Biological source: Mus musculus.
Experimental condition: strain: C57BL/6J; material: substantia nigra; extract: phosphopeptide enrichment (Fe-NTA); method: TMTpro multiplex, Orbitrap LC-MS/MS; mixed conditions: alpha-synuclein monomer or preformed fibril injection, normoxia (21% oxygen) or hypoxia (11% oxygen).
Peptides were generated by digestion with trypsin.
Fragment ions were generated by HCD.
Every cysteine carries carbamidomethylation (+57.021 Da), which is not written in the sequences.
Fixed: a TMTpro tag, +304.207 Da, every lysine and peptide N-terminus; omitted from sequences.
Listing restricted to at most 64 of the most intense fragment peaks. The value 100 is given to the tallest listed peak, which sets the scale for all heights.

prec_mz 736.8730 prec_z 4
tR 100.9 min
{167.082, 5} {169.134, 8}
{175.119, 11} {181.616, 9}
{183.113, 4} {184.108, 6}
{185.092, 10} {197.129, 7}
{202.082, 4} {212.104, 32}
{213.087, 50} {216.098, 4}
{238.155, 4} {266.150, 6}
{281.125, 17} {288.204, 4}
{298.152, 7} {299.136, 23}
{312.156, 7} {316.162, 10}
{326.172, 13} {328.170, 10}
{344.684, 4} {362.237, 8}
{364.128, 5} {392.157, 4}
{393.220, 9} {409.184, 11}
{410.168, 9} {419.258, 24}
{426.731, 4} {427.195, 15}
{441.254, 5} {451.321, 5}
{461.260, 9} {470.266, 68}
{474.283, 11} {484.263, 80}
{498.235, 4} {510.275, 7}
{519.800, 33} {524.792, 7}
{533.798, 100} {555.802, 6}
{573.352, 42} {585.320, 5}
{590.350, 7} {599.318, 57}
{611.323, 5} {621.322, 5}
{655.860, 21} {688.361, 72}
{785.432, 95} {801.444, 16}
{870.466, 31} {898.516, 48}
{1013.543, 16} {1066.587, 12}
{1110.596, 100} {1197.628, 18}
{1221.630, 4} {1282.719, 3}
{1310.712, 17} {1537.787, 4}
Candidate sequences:
1. GGPGDIS[+79.9663]PVMLPNSQPDLPDVWLR: 0.99
Molecular formula: C122[13C]7H204N31[15N]2O41PS
Monoisotopic mass: 2943.4526 Da
Precursor mass error: +3.5 ppm
Backbone bonds with an ion: 12 of 23
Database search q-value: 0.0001
Residues whose order the peaks leave open: P3-D5, S7-Q15, P19-D20
Labelled peaks: 1110.596 -> y9, 785.432 -> y6, 688.361 -> b5, 213.087 -> int PD, 898.516 -> y7, 573.352 -> y4, 212.104 -> int PN, 870.466 -> b7-H3PO4, 419.258 -> b2, 299.136 -> int PNS, 1197.628 -> b10-H3PO4, 281.125 -> int PNS-H2O, 1310.712 -> b11-H3PO4, 801.444 -> b6, 1013.543 -> y8, 427.195 -> int PNSQ, 326.172 -> int PDL, 1066.587 -> b9-H3PO4, 175.119 -> y1, 474.283 -> y3, 185.092 -> int PD-CO, 328.170 -> int PVM, 393.220 -> y6^2, 169.134 -> int PV-CO, 362.237 -> b1, 312.156 -> int PDV, 197.129 -> int PV, 184.108 -> int PN-CO, 555.802 -> y9^2, 441.254 -> int PVML, 364.128 -> int S[+79.9663]PV, 611.323 -> y10-NH3^2, 216.098 -> int SQ, 498.235 -> int PDVW, 202.082 -> int NS, 1221.630 -> y10-NH3, 288.204 -> y2